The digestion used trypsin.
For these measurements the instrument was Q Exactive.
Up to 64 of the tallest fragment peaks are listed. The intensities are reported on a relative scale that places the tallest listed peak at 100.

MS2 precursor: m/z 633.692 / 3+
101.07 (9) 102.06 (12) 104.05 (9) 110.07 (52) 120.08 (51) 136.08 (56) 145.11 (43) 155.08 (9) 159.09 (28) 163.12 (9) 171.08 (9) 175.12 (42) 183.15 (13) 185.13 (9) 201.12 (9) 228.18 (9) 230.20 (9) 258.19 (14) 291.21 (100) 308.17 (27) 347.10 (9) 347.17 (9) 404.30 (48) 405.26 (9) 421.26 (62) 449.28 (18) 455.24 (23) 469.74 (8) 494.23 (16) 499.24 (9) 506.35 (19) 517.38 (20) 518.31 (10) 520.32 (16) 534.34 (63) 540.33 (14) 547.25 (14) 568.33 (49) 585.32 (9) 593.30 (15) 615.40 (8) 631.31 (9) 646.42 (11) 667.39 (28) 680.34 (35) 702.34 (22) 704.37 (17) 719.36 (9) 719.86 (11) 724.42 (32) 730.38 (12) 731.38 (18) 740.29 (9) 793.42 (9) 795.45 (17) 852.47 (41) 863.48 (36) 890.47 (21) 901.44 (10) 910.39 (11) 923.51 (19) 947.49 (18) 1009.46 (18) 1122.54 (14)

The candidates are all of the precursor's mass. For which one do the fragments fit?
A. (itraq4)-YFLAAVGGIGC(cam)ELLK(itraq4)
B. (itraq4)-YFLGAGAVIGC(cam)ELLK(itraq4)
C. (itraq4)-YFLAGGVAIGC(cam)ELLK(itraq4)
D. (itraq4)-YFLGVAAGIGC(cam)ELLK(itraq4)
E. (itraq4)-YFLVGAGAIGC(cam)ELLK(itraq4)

E
Matched b and y fragment ions: 9 for A, 9 for B, 10 for C, 11 for D and 13 for E.

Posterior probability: 99%
Annotated peaks: 102.06 (imm. E) | 120.08 (imm. F) | 136.08 (imm. Y) | 145.11 (tag ion) | 185.13 (int AI) | 291.21 (y1) | 308.17 (b1) | 347.10 (int GC(cam)E) | 404.30 (y2) | 455.24 (b2) | 517.38 (y3) | 540.33 (a3) | 568.33 (b3) | 646.42 (y4) | 667.39 (b4) | 724.42 (b5) | 795.45 (b6) | 852.47 (b7) | 863.48 (y6) | 923.51 (b8)